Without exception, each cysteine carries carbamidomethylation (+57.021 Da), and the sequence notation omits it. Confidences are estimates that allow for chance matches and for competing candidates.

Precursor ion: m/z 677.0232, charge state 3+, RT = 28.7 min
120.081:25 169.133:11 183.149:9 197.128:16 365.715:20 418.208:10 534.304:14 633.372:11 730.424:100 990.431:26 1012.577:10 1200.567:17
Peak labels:
534.304  y(4)
633.372  y(5)
730.424  y(6)
365.715  y(6)++
990.431  b(8)
1200.567  b(10)
418.208  y(3)-NH3
169.133  int VP-CO
197.128  int VP
120.081  imm(F)
Putative peptide: VYHEEQFGPLVPVVPYR 0.80; alternatively VYHEEQFGPVIPVVPYR 0.10
Another sequence also explains some of the peaks.

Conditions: The sample: material: biological traces on historical clothing; extract: SDS-PAGE single band, trypsin digest. The digesting enzyme was trypsin. MS used: Orbitrap Astral.